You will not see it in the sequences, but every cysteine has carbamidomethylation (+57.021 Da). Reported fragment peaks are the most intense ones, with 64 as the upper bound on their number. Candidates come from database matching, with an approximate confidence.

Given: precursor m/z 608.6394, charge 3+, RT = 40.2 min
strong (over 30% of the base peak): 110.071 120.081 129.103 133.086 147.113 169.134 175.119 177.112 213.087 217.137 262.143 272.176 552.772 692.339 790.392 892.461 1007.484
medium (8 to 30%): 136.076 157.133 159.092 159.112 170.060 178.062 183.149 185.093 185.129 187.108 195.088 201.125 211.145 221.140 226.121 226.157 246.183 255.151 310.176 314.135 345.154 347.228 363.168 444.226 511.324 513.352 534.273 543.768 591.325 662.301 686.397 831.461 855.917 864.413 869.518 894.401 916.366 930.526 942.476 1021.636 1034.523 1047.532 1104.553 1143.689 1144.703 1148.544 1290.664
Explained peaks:
m/z 217.137: a2
m/z 790.392: y14(2+)
m/z 147.113: y1
m/z 262.143: y2
m/z 129.103: y1-H2O
m/z 136.076: immonium Y
m/z 855.917: y15(2+)
m/z 894.401: y8
m/z 662.301: y6
m/z 930.526: b8
m/z 831.461: b7
Candidate sequences:
1. LMGYRPLVTMDDAVDK [90%]
Error: +0.3 ppm
Matched intensity: 20%
Bond coverage: 7 of 15
Protein: Sterol-4-alpha-carboxylate 3-dehydrogenase, decarboxylating (NSDHL, Q3ZBE9)
Measured neutral mass: 1822.896 Da
Order not fixed by the main ion series: G3-L7, T9-M10, D11-V14
Probably co-isolated: LPDTVSAIMDR, 2+, precursor 609.31. Ions: y1 175.119, b2 211.145, y4 534.273, y6 692.339, y8 892.461, y9 1007.484

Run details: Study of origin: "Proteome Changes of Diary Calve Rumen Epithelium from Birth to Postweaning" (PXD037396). Species: Bos taurus. Rumen epithelium ground in liquid nitrogen, lysed in urea buffer, reduced, alkylated, acetone precipitated, trypsin digested and C18 desalted. Label-free nanoLC-MS/MS on a C18 column with a Q Exactive HF, data-dependent top-40 HCD. Conditions of this sample: strain: Holstein; material: rumen epithelium. The enzyme used for digestion was trypsin. MS2 spectra: HCD, acquired on Q Exactive HF.